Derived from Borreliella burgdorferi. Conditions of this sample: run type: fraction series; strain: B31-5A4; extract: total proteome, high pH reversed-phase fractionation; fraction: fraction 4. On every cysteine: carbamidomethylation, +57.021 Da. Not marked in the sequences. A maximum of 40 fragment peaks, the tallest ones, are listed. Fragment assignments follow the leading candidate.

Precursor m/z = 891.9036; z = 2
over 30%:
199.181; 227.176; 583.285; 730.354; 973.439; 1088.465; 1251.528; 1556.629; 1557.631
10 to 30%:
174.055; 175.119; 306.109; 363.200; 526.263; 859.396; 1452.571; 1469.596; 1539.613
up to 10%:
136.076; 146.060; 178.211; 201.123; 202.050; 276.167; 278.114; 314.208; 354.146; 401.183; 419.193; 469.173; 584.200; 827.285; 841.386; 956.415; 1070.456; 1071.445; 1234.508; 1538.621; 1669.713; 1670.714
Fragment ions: none made
ID: no confident match